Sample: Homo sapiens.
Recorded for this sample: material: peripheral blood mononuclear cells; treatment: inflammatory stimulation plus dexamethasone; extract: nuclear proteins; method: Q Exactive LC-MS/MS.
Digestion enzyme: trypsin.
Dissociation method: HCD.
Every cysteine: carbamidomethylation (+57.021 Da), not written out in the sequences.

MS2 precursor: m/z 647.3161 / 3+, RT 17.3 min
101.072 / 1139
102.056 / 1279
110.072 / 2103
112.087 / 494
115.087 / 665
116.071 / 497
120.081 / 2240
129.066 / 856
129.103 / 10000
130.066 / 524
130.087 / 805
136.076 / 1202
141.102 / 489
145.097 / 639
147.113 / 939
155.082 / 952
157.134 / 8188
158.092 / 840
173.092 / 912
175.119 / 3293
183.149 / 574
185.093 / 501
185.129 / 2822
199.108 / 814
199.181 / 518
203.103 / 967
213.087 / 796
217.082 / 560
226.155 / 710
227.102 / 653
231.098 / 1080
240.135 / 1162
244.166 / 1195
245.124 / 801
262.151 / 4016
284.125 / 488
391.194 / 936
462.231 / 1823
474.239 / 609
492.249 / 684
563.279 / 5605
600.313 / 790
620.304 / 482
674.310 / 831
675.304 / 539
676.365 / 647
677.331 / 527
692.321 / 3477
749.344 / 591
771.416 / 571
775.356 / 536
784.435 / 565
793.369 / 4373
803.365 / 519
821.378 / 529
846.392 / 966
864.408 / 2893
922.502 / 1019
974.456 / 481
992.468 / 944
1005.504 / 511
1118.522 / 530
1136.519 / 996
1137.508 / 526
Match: ALSEKFQGSGAATETAESR
Match probability: 0.99
Molecular formula: C80H130N24O32
Calculated monoisotopic mass: 1938.9283 Da
Backbone bonds with an ion: 13 of 18
Protein match: Histone-lysine N-methyltransferase SETD1A (SETD1A, O15047)
Residues: 199-217
Taxon: Homo sapiens
Precursor neutral mass: 1938.926 Da
Labelled peaks: 175.119 is y1 | 262.151 is y2 | 391.194 is y3 | 462.231 is y4 | 563.279 is y5 | 692.321 is y6 | 793.369 is y7 | 864.408 is y8 | 992.468 is y10 | 1136.519 is y12 | 185.129 is b2 | 676.365 is b6 | 1005.504 is b10 | 158.092 is y1-17 | 245.124 is y2-17 | 674.310 is y6-18 | 775.356 is y7-18 | 846.392 is y8-18 | 974.456 is y10-18 | 157.134 is a2 | 244.166 is a3 | 129.066 is int GA | 145.097 is int AT-28 | 155.082 is int AT-18 | 173.092 is int AT | 203.103 is int TE-28 | 213.087 is int TE-18 | 217.082 is int SE | 231.098 is int TE | 492.249 is int SEKF | 101.072 is imm. Q | 102.056 is imm. E | 112.087 is imm. R-17 | 120.081 is imm. F